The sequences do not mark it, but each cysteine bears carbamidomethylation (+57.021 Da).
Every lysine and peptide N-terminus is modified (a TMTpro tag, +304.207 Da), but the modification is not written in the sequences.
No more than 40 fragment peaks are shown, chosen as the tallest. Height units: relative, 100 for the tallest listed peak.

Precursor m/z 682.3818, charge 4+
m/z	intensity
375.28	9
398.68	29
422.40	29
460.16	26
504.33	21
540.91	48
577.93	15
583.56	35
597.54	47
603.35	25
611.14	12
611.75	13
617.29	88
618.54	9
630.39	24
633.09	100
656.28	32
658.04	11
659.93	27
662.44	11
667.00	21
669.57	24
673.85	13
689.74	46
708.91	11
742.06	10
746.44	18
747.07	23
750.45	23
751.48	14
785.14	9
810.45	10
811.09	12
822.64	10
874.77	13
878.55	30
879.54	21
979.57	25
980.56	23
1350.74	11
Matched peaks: {"375.28": "y3", "504.33": "y4", "597.54": "b6^2", "603.35": "y5", "633.09": "b7^2", "656.28": "y15^3", "662.44": "b4", "746.44": "b9^2", "750.45": "y6", "751.48": "y6 isotope", "810.45": "b10^2", "874.77": "b11^2", "878.55": "y8", "879.54": "y8 isotope", "979.57": "y9"}
Sequences that fit: {"GGENVKAINQQTGAFVEISR": "99%"}
Elemental formula: C106[13C]14H198N30[15N]4O37 | Precursor error: -1.0 ppm | Organism: Homo sapiens

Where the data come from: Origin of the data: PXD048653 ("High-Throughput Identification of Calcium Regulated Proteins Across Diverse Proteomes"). Organism(s): Homo sapiens. Sample details: strain: HEK293T; material: cell lysate, soluble fraction after heating; treatment: thermal gradient 42-62 °C (PISA); fraction: 3. Proteolysis: trypsin. For these measurements the instrument was Orbitrap Eclipse and fragmentation was done by CID. The fragment scans are low resolution (about ±0.5 m/z).